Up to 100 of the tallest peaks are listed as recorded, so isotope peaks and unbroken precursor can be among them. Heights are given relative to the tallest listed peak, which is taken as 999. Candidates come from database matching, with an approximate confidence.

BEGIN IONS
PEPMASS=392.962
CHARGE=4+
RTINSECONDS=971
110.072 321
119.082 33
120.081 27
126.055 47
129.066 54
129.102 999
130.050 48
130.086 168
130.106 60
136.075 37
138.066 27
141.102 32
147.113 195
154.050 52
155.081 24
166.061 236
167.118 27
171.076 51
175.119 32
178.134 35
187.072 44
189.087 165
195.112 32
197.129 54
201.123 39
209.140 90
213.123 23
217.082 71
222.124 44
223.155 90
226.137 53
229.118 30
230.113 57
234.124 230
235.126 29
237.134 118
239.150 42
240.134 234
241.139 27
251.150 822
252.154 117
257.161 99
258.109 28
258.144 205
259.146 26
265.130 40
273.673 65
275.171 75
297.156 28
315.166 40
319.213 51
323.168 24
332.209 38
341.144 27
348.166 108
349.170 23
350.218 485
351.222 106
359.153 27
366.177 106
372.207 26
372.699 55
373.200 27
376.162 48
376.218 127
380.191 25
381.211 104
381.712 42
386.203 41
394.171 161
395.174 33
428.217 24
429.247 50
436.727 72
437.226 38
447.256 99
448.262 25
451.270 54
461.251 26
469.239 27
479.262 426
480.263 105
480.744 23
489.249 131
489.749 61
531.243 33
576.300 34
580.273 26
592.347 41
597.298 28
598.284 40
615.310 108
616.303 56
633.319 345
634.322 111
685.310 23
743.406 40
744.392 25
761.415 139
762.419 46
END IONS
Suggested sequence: IHVELSEKGEATQK
Assignment confidence: 99%
Elemental formula: C67H113N19O24; Backbone bonds with an ion: 11 of 13; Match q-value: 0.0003; Protein: Early endosome antigen 1 (EEA1, Q15075); Position in protein: 363-376; Order not fixed by the main ion series: I1-H2, S6-E7
Fragment annotation: 110.072 [imm(H)], 129.102 [y1-H2O], 130.086 [y1-NH3], 130.106 [y1-H2O isotope], 147.113 [y1], 187.072 [internal GE], 189.087 [internal SE-CO], 201.123 [internal LS], 209.140 [internal HV-CO], 217.082 [internal SE], 223.155 [a2], 229.118 [internal VE], 230.113 [internal TQ], 237.134 [internal HV], 240.134 [b4^2+], 251.150 [b2], 252.154 [b2 isotope], 257.161 [y2-H2O], 258.109 [internal GEA], 258.144 [y2-NH3], 259.146 [y2-NH3 isotope], 275.171 [y2], 297.156 [internal EKG-H2O], 315.166 [internal EKG], 332.209 [b3-H2O], 348.166 [internal HVE-H2O], 349.170 [internal HVE-H2O isotope], 350.218 [b3], 351.222 [b3 isotope], 359.153 [internal GEAT], 366.177 [internal HVE], 372.207 [y7-H2O^2+], 372.699 [y7-NH3^2+], 373.200 [y7-NH3^2+ isotope], 376.218 [y3], 381.211 [y7^2+], 381.712 [y7^2+ isotope], 386.203 [internal KGEA], 429.247 [y4-H2O], 436.727 [y8-H2O^2+], 437.226 [y8-H2O^2+ isotope], 447.256 [y4], 448.262 [y4 isotope], 461.251 [b4-H2O], 479.262 [b4], 480.263 [b4 isotope], 489.249 [y9^2+], 489.749 [y9^2+ isotope], 576.300 [y5], 592.347 [b5], 615.310 [y6-H2O], 633.319 [y6], 634.322 [y6 isotope], 743.406 [y7-H2O], 744.392 [y7-NH3], 761.415 [y7], 762.419 [y7 isotope]

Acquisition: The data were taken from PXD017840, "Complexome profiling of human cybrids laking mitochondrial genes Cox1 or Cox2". The sample was prepared from Homo sapiens. The sample: run type: fraction series; strain: 143B osteosarcoma-derived cybrid; genotype: lacking mitochondrial MT-CO1 (Cox1); extract: blue-native gel slice, in-gel tryptic digest; fraction: 36. The digest was prepared with trypsin. Setup: Q Exactive, HCD.